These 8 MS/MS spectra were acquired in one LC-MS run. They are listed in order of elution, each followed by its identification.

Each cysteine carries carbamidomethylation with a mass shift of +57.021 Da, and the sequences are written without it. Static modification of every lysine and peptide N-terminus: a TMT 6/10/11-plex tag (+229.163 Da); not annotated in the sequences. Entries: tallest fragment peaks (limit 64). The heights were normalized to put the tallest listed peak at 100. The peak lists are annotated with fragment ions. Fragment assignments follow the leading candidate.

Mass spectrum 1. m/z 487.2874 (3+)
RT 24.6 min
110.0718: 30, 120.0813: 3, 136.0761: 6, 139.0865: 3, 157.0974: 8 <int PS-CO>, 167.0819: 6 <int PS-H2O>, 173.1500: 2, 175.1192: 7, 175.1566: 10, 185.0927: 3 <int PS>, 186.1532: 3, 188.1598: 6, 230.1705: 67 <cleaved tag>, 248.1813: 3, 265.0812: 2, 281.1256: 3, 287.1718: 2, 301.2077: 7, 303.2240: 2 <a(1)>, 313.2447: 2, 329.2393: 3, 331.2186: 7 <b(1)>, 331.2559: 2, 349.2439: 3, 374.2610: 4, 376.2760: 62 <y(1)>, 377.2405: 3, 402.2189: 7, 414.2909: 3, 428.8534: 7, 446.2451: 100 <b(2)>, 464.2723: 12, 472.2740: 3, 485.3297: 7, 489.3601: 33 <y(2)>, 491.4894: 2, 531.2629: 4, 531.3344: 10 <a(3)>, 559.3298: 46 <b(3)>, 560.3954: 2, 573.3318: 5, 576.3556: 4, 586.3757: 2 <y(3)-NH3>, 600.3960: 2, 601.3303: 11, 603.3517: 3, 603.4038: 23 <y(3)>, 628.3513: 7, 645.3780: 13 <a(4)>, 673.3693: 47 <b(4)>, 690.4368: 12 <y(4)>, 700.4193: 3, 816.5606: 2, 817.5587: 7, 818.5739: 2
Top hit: TDLNPSNLK 0.99

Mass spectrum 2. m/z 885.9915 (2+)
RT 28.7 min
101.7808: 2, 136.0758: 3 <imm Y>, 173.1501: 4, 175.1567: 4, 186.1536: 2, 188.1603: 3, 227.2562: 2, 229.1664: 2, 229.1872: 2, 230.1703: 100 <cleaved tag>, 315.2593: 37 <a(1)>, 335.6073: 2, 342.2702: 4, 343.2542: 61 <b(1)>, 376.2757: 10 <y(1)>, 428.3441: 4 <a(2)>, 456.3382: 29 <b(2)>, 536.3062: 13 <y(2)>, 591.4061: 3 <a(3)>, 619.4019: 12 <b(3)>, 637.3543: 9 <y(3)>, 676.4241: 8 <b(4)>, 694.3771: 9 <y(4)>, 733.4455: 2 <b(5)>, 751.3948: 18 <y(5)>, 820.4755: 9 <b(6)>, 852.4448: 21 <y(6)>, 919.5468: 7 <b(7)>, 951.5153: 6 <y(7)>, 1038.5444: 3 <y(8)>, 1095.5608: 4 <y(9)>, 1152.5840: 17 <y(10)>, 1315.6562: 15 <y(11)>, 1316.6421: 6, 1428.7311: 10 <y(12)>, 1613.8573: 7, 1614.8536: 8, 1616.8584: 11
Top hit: IIYGGSVTGGTCK 0.99

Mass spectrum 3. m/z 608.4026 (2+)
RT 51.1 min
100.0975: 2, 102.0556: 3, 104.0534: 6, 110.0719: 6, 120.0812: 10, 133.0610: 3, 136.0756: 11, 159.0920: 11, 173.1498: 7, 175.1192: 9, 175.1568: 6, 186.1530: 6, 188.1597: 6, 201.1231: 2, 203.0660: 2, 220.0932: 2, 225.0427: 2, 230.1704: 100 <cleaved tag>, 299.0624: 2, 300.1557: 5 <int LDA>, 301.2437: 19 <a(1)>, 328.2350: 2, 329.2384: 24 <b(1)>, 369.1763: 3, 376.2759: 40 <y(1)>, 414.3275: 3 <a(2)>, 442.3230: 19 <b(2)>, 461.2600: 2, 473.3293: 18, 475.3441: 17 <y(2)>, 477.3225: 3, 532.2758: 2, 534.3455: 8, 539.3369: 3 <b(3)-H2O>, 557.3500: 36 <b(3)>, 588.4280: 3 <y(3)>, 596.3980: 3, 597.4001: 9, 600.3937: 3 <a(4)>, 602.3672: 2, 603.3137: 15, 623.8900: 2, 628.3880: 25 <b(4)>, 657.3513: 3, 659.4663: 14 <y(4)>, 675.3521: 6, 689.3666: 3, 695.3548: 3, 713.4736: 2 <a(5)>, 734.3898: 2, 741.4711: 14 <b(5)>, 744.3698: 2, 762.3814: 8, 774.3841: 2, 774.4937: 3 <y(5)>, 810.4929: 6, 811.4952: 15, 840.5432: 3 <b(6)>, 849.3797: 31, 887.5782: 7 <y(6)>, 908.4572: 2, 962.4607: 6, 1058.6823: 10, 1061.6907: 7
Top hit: VLDAIVK 0.99

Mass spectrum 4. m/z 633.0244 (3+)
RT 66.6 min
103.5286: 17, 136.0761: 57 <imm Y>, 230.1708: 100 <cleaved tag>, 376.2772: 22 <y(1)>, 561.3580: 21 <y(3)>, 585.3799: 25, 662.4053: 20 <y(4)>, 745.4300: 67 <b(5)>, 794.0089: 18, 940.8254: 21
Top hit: DSSLLYVDITGQK 0.90

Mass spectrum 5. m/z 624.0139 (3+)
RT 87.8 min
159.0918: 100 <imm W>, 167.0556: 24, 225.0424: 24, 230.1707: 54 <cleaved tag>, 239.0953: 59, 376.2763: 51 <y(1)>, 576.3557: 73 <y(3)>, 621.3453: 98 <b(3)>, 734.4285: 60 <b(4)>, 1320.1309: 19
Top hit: LYDIWTSSVAEK 0.90

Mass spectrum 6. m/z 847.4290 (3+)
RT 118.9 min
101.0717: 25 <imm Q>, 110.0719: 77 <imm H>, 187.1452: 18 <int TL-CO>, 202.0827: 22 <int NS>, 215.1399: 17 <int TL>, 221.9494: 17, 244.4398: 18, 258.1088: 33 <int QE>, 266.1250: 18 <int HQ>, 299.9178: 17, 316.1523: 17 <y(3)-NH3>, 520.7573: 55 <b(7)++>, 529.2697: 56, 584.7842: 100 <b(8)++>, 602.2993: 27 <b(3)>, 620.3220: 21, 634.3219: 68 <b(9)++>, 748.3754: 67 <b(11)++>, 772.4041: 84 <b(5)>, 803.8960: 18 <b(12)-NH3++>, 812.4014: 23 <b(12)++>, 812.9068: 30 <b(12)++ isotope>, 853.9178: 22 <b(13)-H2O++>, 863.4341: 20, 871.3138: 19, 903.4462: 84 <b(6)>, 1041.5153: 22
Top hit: EENLGMHQVLDQTLQELNSL 0.90

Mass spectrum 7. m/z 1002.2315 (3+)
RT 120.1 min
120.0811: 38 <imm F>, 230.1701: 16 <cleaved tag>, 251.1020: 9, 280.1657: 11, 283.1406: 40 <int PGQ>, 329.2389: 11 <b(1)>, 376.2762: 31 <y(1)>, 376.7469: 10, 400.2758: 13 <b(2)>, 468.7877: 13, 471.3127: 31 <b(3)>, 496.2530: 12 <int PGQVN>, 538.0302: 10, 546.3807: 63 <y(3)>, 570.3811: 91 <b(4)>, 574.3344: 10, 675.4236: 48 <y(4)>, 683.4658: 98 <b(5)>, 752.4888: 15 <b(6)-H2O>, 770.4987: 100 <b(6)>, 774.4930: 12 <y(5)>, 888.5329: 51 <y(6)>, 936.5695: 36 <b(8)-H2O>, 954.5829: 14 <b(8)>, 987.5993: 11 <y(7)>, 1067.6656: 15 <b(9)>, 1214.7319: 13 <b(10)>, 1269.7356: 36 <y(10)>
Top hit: VAAVISPSLFYIMNPGQVNVEGLK 0.99

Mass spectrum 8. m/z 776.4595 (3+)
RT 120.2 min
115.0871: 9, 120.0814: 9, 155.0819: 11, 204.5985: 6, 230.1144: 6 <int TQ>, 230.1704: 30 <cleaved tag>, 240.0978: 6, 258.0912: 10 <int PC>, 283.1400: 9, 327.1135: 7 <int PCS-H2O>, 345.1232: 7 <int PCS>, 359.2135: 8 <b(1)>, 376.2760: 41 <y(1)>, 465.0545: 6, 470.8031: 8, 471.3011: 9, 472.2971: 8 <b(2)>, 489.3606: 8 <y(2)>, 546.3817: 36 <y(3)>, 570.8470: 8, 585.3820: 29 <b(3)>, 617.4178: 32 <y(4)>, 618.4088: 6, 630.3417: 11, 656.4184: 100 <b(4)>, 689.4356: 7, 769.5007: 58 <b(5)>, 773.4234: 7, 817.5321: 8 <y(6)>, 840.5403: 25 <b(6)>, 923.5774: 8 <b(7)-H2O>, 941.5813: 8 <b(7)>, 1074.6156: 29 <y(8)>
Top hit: ELLALATQAIPCSLAGIK 0.99

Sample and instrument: The sample under study is from Danio rerio. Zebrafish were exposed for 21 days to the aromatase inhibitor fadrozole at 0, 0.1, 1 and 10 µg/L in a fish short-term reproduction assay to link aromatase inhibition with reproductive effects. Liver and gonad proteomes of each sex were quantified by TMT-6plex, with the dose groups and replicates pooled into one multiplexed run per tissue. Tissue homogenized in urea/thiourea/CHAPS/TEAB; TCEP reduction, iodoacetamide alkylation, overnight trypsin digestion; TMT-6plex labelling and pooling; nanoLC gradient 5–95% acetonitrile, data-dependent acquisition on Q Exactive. Experimental condition: material: testis; time: 21 days exposure. The sample was digested using trypsin. The experiment used Q Exactive as its mass spectrometer.